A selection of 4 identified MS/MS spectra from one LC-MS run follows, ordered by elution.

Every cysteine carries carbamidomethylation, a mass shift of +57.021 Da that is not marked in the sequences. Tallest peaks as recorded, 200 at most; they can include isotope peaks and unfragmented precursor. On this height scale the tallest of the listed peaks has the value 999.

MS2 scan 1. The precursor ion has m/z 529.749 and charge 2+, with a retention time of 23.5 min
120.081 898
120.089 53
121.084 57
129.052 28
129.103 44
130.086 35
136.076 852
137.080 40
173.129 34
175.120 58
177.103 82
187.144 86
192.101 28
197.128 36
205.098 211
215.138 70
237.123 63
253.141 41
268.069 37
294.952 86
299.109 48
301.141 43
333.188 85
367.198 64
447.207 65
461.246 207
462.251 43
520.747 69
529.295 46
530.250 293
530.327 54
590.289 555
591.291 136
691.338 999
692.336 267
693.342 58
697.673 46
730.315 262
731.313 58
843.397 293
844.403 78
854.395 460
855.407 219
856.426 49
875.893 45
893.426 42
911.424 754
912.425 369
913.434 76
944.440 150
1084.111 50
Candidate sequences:
* FGYTEQSAR (99%)
PTMs: none | Formula: C46H67N13O16 | Calculated monoisotopic mass: 1057.4829 Da | Backbone bonds with an ion: 7 of 8 | Observed mass: 1057.483 Da
Assigned peaks: y6+ 691.338 | immonium F 120.081 | immonium Y 136.076 | y8+ 911.424 | y5+ 590.289 | y7+ 854.395 | y8+ isotope 912.425 | y6+ isotope 692.336 | b2+ 205.098 | y4+ 461.246 | y5+ isotope 591.291 | y3+ 333.188 | a2+ 177.103 | y8+ 2nd isotope 913.434 | precursor-H2O++ 520.747 | y8-H2O++ 447.207 | y6+ 2nd isotope 693.342 | y1+ 175.120 | immonium F isotope 121.084 | y4+ isotope 462.251 | immonium Y isotope 137.080

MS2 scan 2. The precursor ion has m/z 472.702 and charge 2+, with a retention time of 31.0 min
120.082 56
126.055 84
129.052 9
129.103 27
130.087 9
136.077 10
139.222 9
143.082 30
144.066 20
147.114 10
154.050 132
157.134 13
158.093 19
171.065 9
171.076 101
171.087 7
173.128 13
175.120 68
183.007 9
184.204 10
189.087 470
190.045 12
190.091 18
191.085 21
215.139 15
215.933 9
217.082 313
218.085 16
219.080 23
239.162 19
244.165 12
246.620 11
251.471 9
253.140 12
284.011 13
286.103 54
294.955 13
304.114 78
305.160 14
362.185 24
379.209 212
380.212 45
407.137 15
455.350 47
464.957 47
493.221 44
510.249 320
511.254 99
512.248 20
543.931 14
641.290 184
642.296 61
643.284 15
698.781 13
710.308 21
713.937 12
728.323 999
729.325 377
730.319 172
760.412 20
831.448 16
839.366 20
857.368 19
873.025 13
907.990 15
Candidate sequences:
* SESMMGFR (99%)
PTMs: none | Formula: C38H61N11O13S2 | Calculated monoisotopic mass: 943.3892 Da | Backbone bonds with an ion: 6 of 7 | Observed mass: 943.389 Da
Assigned peaks: y6+ 728.323 | a2+ 189.087 | y6+ isotope 729.325 | y4+ 510.249 | b2+ 217.082 | y3+ 379.209 | y5+ 641.290 | y4+ isotope 511.254 | b3+ 304.114 | y1+ 175.120 | y5+ isotope 642.296 | immonium F 120.082 | b3-H2O+ 286.103 | y3+ isotope 380.212 | y4-NH3+ 493.221 | y3-NH3+ 362.185 | SM internal 219.080 | SM-CO internal 191.085 | y6-H2O+ 710.308 | y7+ 857.368 | y1-NH3+ 158.093 | a2+ isotope 190.091 | b2+ isotope 218.085 | y2-NH3+ 305.160

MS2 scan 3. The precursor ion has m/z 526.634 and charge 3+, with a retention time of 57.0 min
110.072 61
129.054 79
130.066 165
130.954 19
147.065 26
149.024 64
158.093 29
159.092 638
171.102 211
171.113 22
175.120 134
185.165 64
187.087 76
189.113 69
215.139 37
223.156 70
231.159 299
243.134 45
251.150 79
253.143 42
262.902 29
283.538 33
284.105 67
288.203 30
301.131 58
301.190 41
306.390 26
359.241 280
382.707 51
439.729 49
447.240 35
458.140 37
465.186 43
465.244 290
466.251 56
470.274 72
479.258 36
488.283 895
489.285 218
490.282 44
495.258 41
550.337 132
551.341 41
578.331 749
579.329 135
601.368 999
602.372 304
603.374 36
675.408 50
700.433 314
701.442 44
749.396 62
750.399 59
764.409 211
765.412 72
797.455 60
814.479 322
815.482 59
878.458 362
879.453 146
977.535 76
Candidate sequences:
* HLVDIWNVIEALR (99%)
PTMs: none | Formula: C73H116N20O19 | Calculated monoisotopic mass: 1576.8726 Da | Backbone bonds with an ion: 10 of 12 | Observed mass: 1576.880 Da
Assigned peaks: y5+ 601.368 | y4+ 488.283 | b5+ 578.331 | immonium W 159.092 | b7+ 878.458 | y7+ 814.479 | y6+ 700.433 | y5+ isotope 602.372 | b4+ 465.244 | y3+ 359.241 | y4+ isotope 489.285 | b6+ 764.409 | b5+ isotope 579.329 | y1+ 175.120 | a5+ 550.337 | b2+ 251.150 | b8+ 977.535 | b6+ isotope 765.412 | y4-H2O+ 470.274 | a2+ 223.156 | immonium H 110.072 | y7-NH3+ 797.455 | y7+ isotope 815.482 | WN internal 301.131 | b4+ isotope 466.251 | b6++ 382.707 | b7++ 439.729 | IE internal 243.134 | y6+ isotope 701.442 | y5++ 301.190 | a5+ isotope 551.341 | IE-CO internal 215.139 | y5+ 2nd isotope 603.374 | b4-H2O+ 447.240 | y2+ 288.203 | y1-NH3+ 158.093

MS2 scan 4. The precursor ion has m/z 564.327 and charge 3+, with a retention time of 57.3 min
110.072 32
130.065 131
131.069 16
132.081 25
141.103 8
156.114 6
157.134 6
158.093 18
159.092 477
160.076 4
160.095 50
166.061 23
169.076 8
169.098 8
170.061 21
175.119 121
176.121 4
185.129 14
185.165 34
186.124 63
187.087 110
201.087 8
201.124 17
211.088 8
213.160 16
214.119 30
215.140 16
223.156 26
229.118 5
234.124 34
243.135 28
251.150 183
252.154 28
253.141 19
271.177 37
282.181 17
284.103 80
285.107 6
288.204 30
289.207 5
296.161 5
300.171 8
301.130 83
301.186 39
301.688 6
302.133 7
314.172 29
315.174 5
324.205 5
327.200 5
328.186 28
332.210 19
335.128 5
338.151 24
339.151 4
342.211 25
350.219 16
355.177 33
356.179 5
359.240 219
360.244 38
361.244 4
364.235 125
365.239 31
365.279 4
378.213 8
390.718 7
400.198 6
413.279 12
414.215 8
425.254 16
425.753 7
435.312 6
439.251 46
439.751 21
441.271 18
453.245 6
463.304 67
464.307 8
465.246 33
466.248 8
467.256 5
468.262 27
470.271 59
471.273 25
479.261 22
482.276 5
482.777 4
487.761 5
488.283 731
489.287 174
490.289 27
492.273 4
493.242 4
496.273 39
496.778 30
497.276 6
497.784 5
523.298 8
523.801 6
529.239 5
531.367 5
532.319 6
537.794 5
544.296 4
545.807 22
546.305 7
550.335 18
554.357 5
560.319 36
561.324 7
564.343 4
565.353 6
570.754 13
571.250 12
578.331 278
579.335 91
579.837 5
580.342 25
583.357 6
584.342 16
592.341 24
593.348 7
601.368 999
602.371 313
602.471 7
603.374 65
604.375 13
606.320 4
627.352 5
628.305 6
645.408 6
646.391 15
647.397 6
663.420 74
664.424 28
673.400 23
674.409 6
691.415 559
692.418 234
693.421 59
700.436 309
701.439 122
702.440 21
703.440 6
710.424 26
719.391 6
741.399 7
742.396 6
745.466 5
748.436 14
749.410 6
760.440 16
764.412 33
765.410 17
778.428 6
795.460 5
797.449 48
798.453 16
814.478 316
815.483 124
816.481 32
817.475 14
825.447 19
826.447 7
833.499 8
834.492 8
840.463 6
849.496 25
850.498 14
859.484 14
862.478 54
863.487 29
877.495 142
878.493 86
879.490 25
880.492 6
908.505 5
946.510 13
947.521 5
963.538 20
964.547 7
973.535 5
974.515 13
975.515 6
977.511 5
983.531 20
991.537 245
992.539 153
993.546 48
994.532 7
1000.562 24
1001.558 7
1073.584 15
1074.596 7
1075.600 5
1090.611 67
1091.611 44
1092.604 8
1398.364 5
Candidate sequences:
* LHLVDIWNVIEALR (99%)
PTMs: none | Formula: C79H127N21O20 | Calculated monoisotopic mass: 1689.9566 Da | Backbone bonds with an ion: 12 of 13 | Observed mass: 1689.959 Da
Assigned peaks: y5+ 601.368 | y4+ 488.283 | b6+ 691.415 | immonium W 159.092 | y7+ 814.478 | y5+ isotope 602.371 | y6+ 700.436 | b5+ 578.331 | b8+ 991.537 | b6+ isotope 692.418 | y3+ 359.240 | b2+ 251.150 | y4+ isotope 489.287 | b8+ isotope 992.539 | b7+ 877.495 | b3+ 364.235 | y7+ isotope 815.483 | y6+ isotope 701.439 | y1+ 175.119 | b5+ isotope 579.335 | b7+ isotope 878.493 | WN internal 301.130 | a6+ 663.420 | b9+ 1090.611 | b4+ 463.304 | y5+ 2nd isotope 603.374 | NV-CO internal 186.124 | b6+ 2nd isotope 693.421 | y4-H2O+ 470.271 | immonium W isotope 160.095 | b8+ 2nd isotope 993.546 | y7-NH3+ 797.449 | b7++ 439.251 | b9+ isotope 1091.611 | b8++ 496.273 | y5++ 301.186 | y3+ isotope 360.244 | y2-NH3+ 271.177 | b5-H2O+ 560.319 | LV-CO internal 185.165 | HLVD internal 465.246 | immonium H 110.072 | y7+ 2nd isotope 816.481 | b3+ isotope 365.239 | b8++ isotope 496.778 | y2+ 288.204 | NV internal 214.119 | IEA internal 314.172 | IE internal 243.135 | b2+ isotope 252.154 | a6+ isotope 664.424 | LVD internal 328.186 | y4+ 2nd isotope 490.289 | a2+ 223.156 | y4-H2O+ isotope 471.273 | y3-NH3+ 342.211 | b7+ 2nd isotope 879.490 | b5+ 2nd isotope 580.342 | a7+ 849.496 | y8+ 1000.562 | b6-H2O+ 673.400 | b9++ 545.807 | y6+ 2nd isotope 702.440 | b7++ isotope 439.751 | a8+ 963.538 | y8-NH3+ 983.531 | a5+ 550.335 | LVDI internal 441.271 | y1-NH3+ 158.093 | DI-CO internal 201.124 | y5-NH3+ 584.342 | HLV internal 350.219 | LV internal 213.160 | IE-CO internal 215.140 | y7-NH3+ isotope 798.453 | b9-NH3+ 1073.584 | a7+ isotope 850.498 | AL internal 185.129 | b7-H2O+ 859.484 | y5+ 3rd isotope 604.375 | b8-NH3+ 974.515 | IWN internal 414.215 | HLVD internal isotope 466.248 | EA internal 201.087 | b4+ isotope 464.307 | IW internal 300.171 | b9-NH3+ isotope 1074.596 | b9++ isotope 546.305 | a8+ isotope 964.547 | WN internal isotope 302.133 | y8+ isotope 1001.558 | b5-H2O+ isotope 561.324 | WNV internal 400.198 | a4+ 435.312 | AL-CO internal 157.134 | b7+ 3rd isotope 880.492 | b6-H2O+ isotope 674.409 | y5-H2O+ 583.357 | b8-NH3+ isotope 975.515 | b8++ 2nd isotope 497.276 | y5++ isotope 301.688 | y6+ 3rd isotope 703.440 | b8-H2O+ 973.535 | b9-NH3+ 2nd isotope 1075.600 | DIWN internal 529.239 | IEA-H2O internal 296.161 | IEA internal isotope 315.174 | DI internal 229.118 | HLVD internal 2nd isotope 467.256 | y2+ isotope 289.207 | b8-NH3++ 487.761 | y10-NH3++ 606.320 | y1+ isotope 176.121 | y8-NH3++ 492.273 | y3+ 2nd isotope 361.244

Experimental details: Sample organism: Homo sapiens. Fragmentation type: HCD.